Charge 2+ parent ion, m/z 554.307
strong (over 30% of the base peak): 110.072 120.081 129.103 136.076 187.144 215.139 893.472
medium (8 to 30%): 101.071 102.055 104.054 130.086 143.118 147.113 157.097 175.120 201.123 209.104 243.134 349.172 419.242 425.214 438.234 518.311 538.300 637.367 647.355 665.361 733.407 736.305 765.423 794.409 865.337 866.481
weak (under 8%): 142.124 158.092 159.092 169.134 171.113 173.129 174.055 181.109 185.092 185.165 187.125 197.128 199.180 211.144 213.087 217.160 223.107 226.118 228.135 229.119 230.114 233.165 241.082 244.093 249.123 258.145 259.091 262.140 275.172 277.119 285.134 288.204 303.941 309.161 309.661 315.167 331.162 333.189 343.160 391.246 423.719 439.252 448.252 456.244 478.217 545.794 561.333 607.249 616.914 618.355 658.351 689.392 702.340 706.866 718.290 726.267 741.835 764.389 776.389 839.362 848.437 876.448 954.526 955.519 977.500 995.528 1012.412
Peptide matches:
- TLVENLYQK (prob. 99%)
Modifications: none
Molecular formula: C50H82N12O16
Theoretical neutral mass: 1106.5972 Da
Bonds covered: 6 of 8
Order taken from the database: T1-L2, N5-L6
Assigned peaks:
187.14,a2
215.14,b2
893.47,y7
136.08,Y immonium
129.10,y1-H2O
102.06,E immonium
794.41,y6
147.11,y1
665.36,y5
438.23,y3
101.07,Q immonium
130.09,y1-NH3
258.15,y2-NH3
275.17,y2
333.19,y5++
776.39,y6-H2O
545.79,prec-NH3++
456.24,int(LVEN)
197.13,b2-H2O
876.45,y7-NH3
343.16,int(VEN)
Probably mixed in: HAPLVEFEEEESDK, charge 3, m/z 553.59; its peaks: b2 209.10, y2 262.14, y3 349.17, b4 419.24, y4 478.22, b5 518.31, b6 647.36, y6 736.31, y7 865.34, y8 1012.41

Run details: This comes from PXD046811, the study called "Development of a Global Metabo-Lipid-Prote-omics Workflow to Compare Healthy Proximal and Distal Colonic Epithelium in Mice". This one is from Mus musculus. Conditions of this sample: genotype: wild type; health: healthy. The peptides result from digestion with trypsin. Recorded with HCD fragmentation (instrument: Q Exactive HF-X).